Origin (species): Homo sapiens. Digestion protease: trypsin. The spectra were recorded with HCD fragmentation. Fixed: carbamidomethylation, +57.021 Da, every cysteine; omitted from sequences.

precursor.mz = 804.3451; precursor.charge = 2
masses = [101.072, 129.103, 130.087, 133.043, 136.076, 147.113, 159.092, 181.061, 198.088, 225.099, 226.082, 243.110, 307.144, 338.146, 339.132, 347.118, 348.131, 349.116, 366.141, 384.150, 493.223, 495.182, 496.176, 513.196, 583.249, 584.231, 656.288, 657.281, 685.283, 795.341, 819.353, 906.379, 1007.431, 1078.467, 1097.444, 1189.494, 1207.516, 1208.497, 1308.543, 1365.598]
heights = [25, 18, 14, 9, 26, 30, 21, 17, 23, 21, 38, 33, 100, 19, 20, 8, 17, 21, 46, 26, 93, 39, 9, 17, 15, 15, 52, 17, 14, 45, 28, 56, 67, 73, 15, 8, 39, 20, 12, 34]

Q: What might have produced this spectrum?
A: QNGTEATSYYWCK
How sure: secure, 99%

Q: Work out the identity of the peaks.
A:
147.11: y1 +K
307.14: y2 +C
493.22: y3 +W
656.29: y4 +Y
819.35: y5 +Y
906.38: y6 +S
1007.43: y7 +T
1078.47: y8 +A
1207.52: y9 +E
243.11: b2 +QN
129.10: y1-H2O
130.09: y1-NH3
1189.49: y9-H2O
225.10: b2-H2O
226.08: b2-NH3
384.15: b4-NH3
513.20: b5-NH3
583.25: b6-H2O
584.23: b6-NH3
685.28: b7-NH3
1097.44: b10-H2O
101.07: a1
795.34: precursor-H2O^2+
347.12: internal WC
133.04: imm(C(cam))
136.08: imm(Y)
159.09: imm(W)